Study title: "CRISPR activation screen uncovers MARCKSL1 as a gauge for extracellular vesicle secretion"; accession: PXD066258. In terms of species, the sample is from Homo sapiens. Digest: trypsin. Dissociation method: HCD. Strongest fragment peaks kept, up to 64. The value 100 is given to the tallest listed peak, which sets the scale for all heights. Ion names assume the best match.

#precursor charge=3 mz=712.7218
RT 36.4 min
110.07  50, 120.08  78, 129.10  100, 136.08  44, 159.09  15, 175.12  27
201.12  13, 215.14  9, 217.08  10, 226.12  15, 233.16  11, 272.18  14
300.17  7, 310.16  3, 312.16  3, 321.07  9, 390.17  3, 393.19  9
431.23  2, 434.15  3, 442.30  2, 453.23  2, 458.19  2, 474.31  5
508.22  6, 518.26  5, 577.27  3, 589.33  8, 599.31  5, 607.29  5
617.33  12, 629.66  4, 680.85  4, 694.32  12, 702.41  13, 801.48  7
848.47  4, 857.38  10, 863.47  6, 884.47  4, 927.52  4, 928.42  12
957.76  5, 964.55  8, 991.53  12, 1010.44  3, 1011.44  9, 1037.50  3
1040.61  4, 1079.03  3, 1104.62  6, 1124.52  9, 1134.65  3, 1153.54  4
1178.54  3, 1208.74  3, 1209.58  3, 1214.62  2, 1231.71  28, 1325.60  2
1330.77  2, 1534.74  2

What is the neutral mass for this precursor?
Mass (neutral) 2135.144 Da, computed as (m/z − 1.00728) × 3.

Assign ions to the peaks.
136.08 imm. Y, 1231.71 y11, 175.12 y1, 702.41 y6, 617.33 int PEYKV, 964.55 y8, 589.33 y5, 801.48 y7, 518.26 int KPEY, 474.31 y4, 1134.65 y10, 390.17 int PEY, 1330.77 y12, 453.23 b7++, 431.23 int PGLY

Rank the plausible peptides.
C(+57.02)KPEYKVPGLYVIDSIVR, secure

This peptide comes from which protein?
SR-related and CTD-associated factor 4 (SCAF4, O95104), residues 54 to 71; it is shared, with other genes numbering 1.

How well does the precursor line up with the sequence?
Using the theoretical m/z of 712.7222, one obtains an error of -0.6 ppm.

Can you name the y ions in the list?
y1, y4, y5, y6, y7, y8, y10, y11 and y12.